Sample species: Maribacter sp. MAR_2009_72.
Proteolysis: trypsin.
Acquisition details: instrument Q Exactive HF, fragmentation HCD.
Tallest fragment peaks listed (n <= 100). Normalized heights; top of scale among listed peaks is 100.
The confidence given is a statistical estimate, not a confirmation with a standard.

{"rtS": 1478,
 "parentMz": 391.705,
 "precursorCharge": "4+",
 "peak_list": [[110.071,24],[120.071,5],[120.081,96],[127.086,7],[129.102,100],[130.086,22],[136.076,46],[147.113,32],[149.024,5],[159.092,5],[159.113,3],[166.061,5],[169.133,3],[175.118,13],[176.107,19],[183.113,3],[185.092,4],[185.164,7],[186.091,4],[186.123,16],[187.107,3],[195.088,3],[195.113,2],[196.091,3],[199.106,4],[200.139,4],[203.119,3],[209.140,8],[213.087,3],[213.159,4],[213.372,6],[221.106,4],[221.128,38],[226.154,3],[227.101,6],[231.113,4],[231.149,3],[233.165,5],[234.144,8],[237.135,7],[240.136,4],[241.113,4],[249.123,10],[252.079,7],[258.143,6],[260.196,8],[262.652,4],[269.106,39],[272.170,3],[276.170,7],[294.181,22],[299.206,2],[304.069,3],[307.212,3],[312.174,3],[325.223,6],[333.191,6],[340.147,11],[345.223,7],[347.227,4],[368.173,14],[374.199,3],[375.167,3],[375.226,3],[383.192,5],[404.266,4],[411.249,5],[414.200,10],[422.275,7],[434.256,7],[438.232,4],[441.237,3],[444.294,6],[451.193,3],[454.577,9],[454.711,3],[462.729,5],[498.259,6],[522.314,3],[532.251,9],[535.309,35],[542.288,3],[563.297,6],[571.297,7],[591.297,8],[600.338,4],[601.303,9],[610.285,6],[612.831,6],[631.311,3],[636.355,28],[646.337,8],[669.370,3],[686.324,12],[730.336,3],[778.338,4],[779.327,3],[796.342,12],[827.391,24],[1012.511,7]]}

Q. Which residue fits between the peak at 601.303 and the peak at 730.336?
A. The gap is 129.033, which matches glutamate (E), residue mass 129.043.

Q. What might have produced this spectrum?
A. AMHVIGKPEYYQK
Conf.: 99%

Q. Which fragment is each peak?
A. 129.102 -> y1-H2O, 136.076 -> imm(Y), 147.113 -> y1, 110.071 -> imm(H), 827.391 -> y6, 130.086 -> y1-NH3, 368.173 -> int MHV, 340.147 -> b3, 414.200 -> y6++, 454.577 -> y11+++, 601.303 -> y4, 591.297 -> b6-H2O, 1012.511 -> y8, 498.259 -> y12+++, 258.143 -> y2-NH3, 612.831 -> y10++, 563.297 -> y9++, 438.232 -> y3, 730.336 -> y5, 299.206 -> int IGK

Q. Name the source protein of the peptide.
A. Kynurenine 3-monooxygenase (kmo, A0ABU7IX67, Maribacter cobaltidurans), residues 82 to 94.